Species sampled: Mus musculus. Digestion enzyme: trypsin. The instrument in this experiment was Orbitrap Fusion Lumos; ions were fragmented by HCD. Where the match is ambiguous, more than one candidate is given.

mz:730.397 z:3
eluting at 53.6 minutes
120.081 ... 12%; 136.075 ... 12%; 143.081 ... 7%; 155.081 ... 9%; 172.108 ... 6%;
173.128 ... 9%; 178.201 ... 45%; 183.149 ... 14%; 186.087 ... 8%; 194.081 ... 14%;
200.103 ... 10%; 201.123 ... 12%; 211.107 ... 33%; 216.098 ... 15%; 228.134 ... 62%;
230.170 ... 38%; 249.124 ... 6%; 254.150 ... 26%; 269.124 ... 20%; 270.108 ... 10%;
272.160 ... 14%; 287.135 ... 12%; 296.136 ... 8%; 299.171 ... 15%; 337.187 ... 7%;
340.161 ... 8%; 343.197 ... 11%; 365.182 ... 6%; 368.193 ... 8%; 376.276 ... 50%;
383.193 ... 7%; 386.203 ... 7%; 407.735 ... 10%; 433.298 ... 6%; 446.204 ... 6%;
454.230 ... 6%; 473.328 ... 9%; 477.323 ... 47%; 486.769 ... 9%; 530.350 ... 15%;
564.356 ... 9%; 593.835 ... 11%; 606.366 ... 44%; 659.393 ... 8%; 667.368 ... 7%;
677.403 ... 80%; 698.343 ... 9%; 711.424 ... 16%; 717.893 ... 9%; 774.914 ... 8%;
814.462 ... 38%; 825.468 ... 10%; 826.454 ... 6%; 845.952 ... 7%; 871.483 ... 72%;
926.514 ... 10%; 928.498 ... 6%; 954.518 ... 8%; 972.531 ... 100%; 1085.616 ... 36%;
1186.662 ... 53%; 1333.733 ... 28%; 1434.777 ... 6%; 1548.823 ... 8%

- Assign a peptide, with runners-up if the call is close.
  VQASLAANTFTITGHAETK(tmt) (prob. 99%)

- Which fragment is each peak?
  y1 (376.28), y2 (477.32), y3 (606.37), y4 (677.40), y5 (814.46), y5++ (407.74), y6 (871.48), y7 (972.53), y7++ (486.77), y8 (1085.62), y9 (1186.66), y9++ (593.84), y10 (1333.73), y10++ (667.37), y11 (1434.78), y11++ (717.89), y12 (1548.82), y12++ (774.91), y14++ (845.95), b2 (228.13), b3 (299.17), b4 (386.20), y4-H2O (659.39), y7-H2O (954.52), b2-NH3 (211.11), b4-H2O (368.19), internal-AA (143.08), internal-QA-CO (172.11), internal-SL-CO (173.13), internal-AN (186.09), internal-QA (200.10), internal-SL (201.12), internal-NT (216.10), internal-TF (249.12), internal-ASL-H2O (254.15), internal-QAS-H2O (269.12), internal-ASL (272.16), internal-QAS (287.14), internal-TGH (296.14), internal-ASLA (343.20), F immonium (120.08), intact tag (230.17)

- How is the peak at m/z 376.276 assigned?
  The peak at m/z 376.276 comes from y1, that is, the last residue (K), charge 1+.

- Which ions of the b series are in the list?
  b2, b3 and b4.